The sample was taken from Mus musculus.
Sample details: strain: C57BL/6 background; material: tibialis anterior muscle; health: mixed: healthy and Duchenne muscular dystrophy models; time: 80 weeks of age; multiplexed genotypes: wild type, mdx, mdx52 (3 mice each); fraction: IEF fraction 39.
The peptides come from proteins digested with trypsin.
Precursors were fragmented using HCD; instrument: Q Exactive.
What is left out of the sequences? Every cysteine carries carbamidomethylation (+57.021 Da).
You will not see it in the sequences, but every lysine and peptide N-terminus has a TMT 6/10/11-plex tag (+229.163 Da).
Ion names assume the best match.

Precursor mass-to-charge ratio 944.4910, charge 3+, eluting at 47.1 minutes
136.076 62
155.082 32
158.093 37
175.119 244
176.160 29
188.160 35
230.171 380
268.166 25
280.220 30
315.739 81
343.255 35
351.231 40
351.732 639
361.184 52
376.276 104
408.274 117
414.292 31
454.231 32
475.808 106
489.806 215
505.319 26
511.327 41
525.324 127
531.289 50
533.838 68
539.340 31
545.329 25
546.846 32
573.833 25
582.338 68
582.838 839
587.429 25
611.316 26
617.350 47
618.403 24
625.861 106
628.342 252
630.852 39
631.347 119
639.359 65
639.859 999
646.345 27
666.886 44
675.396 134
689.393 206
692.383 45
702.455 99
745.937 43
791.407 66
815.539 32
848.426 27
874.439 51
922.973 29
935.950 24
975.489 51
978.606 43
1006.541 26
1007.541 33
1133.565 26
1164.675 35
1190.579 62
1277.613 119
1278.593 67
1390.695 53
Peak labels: 175.119 y1 +R, 361.184 y3 +AD, 531.289 y5 +GI, 628.342 y6 +P, 791.407 y7 +Y, 587.429 b1 +K, 702.455 b2 +D, 351.732 b2^2, 815.539 b3 +L, 408.274 b3^2, 978.606 b4 +Y, 489.806 b4^2, 525.324 b5^2 +A, 1164.675 b6 +N[Deamidated], 582.838 b6^2, 639.859 b7^2 +N, 689.393 b8^2 +V, 745.937 b9^2 +L, 158.093 y1-NH3, 611.316 y6-NH3, 874.439 y8-CH4SO, 975.489 y9-CH4SO, 1133.565 y11-CH4SO, 1190.579 y12-CH4SO, 1277.613 y13-CH4SO, 1390.695 y14-CH4SO, 573.833 b6-H2O^2, 630.852 b7-H2O^2, 631.347 b7-NH3^2, 155.082 internal PG, 268.166 internal PGI, 454.231 internal PGIAD, 136.076 immonium Y, 230.171 cleaved tag
What it could be:
- KDLYAN[Deamidated]NVLSGGTTM[Oxidation]YPGIADR	0.95
PTMs: deamidation on N6 and oxidation on M15; Calculated monoisotopic mass: 2830.4577 Da; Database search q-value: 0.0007; Neutral mass: 2830.451 Da; Order taken from the database: S10-M15, G18-I19, A20-D21